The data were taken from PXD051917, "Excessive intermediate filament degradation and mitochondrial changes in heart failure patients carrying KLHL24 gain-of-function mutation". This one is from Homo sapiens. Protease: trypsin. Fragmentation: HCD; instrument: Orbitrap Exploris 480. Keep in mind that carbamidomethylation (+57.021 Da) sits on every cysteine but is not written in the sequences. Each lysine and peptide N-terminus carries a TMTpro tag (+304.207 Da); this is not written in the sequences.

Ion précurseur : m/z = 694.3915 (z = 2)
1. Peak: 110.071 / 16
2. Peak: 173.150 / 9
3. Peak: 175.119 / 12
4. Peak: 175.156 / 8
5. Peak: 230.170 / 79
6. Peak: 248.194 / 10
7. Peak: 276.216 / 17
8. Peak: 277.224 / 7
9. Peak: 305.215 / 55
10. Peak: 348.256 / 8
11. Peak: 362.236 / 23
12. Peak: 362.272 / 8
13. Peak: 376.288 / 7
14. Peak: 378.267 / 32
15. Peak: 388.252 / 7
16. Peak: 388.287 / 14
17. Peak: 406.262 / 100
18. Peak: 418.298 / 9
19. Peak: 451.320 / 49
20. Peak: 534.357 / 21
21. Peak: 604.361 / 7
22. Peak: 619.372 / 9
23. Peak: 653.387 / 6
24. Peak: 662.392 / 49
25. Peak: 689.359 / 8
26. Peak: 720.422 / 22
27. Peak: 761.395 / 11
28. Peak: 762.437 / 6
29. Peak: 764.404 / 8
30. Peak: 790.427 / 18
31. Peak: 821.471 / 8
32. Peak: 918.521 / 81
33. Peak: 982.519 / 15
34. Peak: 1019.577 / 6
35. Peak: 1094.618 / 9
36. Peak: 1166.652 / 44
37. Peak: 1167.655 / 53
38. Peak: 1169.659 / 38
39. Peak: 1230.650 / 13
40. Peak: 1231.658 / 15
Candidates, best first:
- TPTGEM(ox)K, confident, 98%
Formula: C47[13C]14H104N10[15N]4O19S
Error: +0.8 ppm
Backbone bonds with an ion: 4 of 6
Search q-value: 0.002
Observed mass: 1386.768 Da
Order not fixed by the main ion series: P2-T3, G4-E5
Peak labels: 305.22 -> intact tag | 378.27 -> a(1) | 406.26 -> b(1) | 451.32 -> y(1) | 534.36 -> y(2)-CH4SO | 604.36 -> b(3) | 662.39 -> p-CH4SO^2+ | 720.42 -> y(4)-CH4SO | 762.44 -> a(5) | 790.43 -> b(5) | 821.47 -> y(5)-CH4SO | 918.52 -> y(6)-CH4SO | 982.52 -> y(6)